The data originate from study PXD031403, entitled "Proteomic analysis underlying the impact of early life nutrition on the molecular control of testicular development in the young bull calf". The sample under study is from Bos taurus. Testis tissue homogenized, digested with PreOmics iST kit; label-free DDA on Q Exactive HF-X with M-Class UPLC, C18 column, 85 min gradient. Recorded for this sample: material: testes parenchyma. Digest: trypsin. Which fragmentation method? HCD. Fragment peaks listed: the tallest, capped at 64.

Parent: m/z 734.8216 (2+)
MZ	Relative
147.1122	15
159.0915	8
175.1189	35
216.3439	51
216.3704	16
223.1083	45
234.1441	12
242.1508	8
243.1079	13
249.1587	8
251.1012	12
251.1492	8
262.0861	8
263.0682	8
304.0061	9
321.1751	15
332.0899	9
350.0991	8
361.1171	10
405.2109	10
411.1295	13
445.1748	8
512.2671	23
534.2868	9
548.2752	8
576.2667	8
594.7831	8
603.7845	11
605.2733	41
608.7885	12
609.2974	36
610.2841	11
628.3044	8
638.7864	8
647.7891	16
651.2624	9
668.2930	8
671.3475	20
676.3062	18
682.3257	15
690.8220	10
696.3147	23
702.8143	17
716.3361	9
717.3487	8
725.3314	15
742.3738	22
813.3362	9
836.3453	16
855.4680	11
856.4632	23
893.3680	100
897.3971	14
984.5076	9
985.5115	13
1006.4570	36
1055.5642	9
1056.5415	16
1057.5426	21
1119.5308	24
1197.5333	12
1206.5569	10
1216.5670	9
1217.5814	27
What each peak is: 243.1079: y2 | 605.2733: y5 | 676.3062: y6 | 836.3453: y7 | 893.3680: y8 | 1006.4570: y9 | 1119.5308: y10 | 1206.5569: y11 | 603.7845: y11^2 | 263.0682: b2 | 350.0991: b3 | 576.2667: b5 | 594.7831: y11-18^2 | 332.0899: b3-18 | 445.1748: b4-18 | 512.2671: b5-64 | 548.2752: a5 | 702.8143: prec-64^2
Candidates, best first:
1) M[Oxidation]N[Deamidated]SLLGC[Carbamidomethyl]APHQHS 0.99
PTMs: oxidation on M1, deamidation on N2 and carbamidomethylation on C7 | Formula: C59H93N19O21S2 | Theoretical neutral mass: 1467.6235 Da | Bond coverage: 8 of 12 | Source protein: Hemopexin (HPX, Q3SZV7) | Location: 447-459 | Protein's organism: Bos taurus | Observed mass: 1467.629 Da